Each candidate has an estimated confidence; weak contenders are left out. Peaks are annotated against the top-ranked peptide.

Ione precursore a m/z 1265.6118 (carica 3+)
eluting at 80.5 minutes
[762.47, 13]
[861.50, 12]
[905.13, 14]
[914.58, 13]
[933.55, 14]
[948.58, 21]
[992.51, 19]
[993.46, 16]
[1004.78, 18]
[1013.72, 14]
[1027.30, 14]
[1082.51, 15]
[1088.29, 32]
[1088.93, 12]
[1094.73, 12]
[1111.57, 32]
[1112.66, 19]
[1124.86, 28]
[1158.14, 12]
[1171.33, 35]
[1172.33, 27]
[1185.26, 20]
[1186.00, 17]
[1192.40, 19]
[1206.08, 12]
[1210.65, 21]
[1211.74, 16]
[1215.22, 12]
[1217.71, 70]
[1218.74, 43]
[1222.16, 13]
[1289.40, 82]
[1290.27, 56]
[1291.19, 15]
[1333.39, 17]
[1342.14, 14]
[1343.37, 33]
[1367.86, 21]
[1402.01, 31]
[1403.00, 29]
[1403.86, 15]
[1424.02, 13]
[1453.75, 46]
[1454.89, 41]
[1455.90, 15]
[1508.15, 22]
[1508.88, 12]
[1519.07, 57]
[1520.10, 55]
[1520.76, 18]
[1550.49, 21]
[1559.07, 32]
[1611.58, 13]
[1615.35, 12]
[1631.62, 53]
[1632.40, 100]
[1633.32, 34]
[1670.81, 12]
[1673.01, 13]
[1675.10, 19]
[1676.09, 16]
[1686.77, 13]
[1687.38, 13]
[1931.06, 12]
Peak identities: y6 762.47, y7 861.50, y8 948.58, y9 1111.57, y10 1210.65, y13 1453.75, y21++ 1192.40, y23++ 1289.40, y25++ 1402.01, y27++ 1519.07, y29++ 1631.62, y29+++ 1088.29, y31+++ 1185.26, b9 992.51, b11 1217.71, b14 1508.88, b17++ 933.55, b18++ 1013.72, b21++ 1171.33, b25++ 1342.14, b26++ 1424.02, b31++ 1675.10, b25-H2O++ 1333.39, y9 iso1 1112.66, y10 iso1 1211.74, b11 iso1 1218.74, y13 iso1 1454.89
Hits:
#1 AAVYQPQPHPQPPPYGHC[Carbamidomethyl]VTDSGVVYSVGMQWLK picked at isotope +1	outside chance, 15%
#2 AAVYQPQPHPQ[Deamidated]PPPYGHC[Carbamidomethyl]VTDSGVVYSVGMQWLK	outside chance, 10%
Observed mass: 3793.814 Da (M+1 peak)

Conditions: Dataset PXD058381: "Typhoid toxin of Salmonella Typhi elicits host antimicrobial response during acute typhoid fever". The sample was taken from Homo sapiens. Conditions of this sample: material: blood plasma, immunodepleted of 14 abundant proteins. Digestion: trypsin. Mass spectrometer LTQ Orbitrap Elite, fragmentation CID. Low-resolution MS/MS; allow 0.5 m/z on fragment masses.